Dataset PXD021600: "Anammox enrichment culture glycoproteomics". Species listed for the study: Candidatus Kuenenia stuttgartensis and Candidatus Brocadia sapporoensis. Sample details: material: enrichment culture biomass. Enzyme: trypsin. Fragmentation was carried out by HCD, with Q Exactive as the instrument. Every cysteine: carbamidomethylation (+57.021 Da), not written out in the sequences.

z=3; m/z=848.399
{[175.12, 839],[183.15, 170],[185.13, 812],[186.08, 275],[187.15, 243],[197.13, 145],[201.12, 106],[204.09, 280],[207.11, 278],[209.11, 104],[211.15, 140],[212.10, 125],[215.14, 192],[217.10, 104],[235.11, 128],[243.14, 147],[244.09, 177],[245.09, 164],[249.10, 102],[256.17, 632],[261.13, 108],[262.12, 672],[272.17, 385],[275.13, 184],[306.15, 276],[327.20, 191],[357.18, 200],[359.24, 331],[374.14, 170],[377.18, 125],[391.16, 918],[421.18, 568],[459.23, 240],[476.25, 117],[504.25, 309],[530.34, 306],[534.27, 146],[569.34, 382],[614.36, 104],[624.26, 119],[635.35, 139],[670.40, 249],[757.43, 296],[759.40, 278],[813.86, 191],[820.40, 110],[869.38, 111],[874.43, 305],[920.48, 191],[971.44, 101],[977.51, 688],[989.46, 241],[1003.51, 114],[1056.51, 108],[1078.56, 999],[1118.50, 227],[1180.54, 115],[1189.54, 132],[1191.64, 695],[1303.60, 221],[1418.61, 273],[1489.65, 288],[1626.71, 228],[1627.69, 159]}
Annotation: 175.12 is y1, 530.34 is y4, 759.40 is y6, 874.43 is y7, 989.46 is y8, 1118.50 is y9, 1189.54 is y10, 1418.61 is y12, 1489.65 is y13, 1626.71 is y14, 813.86 is y14^2, 185.13 is b2, 256.17 is b3, 327.20 is b4, 971.44 is y8-18, 869.38 is y15-17^2, 306.15 is internal-AAY
Potential peptides:
1. AIAAYLWQHADNAEDDNDEIIR (very high, 99%)
Modified residues: none | Molecular formula: C110H163N31O39 | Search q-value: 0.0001 | Observed mass: 2542.175 Da | Order not shown by the fragments: A1-I2, Y5-Q8, D11-N12, N17-D18, E19-I21
Apparently also in the isolation window: FNEIITGYSPVDIAR, charge 2, m/z 847.95; its peaks: 262.12 is b2, 359.24 is y3, 391.16 is b3, 504.25 is b4, 670.40 is y6, 920.48 is y8, 977.51 is y9, 1078.56 is y10, 1191.64 is y11